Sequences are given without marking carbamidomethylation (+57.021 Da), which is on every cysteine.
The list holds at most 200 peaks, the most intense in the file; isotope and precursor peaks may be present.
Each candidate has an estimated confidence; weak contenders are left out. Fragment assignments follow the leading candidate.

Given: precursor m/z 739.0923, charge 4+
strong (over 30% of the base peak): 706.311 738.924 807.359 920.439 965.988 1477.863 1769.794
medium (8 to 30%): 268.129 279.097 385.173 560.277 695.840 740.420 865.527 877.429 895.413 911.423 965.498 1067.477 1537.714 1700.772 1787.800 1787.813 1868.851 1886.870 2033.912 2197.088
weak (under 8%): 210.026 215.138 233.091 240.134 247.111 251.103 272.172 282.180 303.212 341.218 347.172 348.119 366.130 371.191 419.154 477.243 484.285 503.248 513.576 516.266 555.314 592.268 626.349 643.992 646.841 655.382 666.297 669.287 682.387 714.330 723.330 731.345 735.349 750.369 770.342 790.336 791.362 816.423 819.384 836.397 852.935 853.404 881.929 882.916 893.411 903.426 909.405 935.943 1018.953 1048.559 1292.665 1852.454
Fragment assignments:
* 477.243 = y4
* 592.268 = y5 +D
* 706.311 = y6 +N
* 807.359 = y7 +T
* 920.439 = y8 +L
* 1067.477 = y9 +M[+15.9949]
* 516.266 = b9++
* 695.840 = b12++ +MLD
* 1537.714 = b13 +M[+15.9949]
* 1700.772 = b14 +Y
* 1787.813 = b15 +S
* 1886.870 = b16 +V
* 2033.912 = b17 +M[+15.9949]
* 790.336 = y7-NH3
* 1769.794 = b15-H2O
* 1868.851 = b16-H2O
* 215.138 = int. LT
* 233.091 = int. YS-H2O
* 247.111 = int. VM[+15.9949]
* 251.103 = int. YS
Possible sequences:
1. KLHDELTGHMLDM[+15.9949]YSVM[+15.9949]LTNDNTSR (75%)
2. KLHDELTGHM[+15.9949]LDMYSVM[+15.9949]LTNDNTSR (15%)
Observed mass: 2952.340 Da

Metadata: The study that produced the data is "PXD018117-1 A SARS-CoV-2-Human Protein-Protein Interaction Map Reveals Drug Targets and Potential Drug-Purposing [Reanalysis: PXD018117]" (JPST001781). Cleavage enzyme: trypsin. Tandem mass spectra were obtained on Q Exactive Plus.